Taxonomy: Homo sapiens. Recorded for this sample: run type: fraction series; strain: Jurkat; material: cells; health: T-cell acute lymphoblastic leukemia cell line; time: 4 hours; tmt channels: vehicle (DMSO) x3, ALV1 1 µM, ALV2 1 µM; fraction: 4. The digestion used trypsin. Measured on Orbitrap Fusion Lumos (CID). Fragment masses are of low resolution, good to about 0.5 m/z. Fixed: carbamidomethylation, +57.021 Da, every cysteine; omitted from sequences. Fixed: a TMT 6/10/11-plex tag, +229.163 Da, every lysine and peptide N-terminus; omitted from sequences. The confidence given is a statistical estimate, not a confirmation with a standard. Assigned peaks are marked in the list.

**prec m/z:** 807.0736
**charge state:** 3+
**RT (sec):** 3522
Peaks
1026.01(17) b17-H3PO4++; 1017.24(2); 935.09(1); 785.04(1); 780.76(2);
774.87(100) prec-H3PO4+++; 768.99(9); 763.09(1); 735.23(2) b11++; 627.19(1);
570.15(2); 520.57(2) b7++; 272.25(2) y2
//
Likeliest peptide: RPGQSFHVNSEVNSVLS[+79.9663]PR
Estimated confidence: tentative
Close rivals: RPGQSFHVNS[+79.9663]EVNSVLSPR, doubtful; RPGQSFHVNSEVNS[+79.9663]VLSPR, doubtful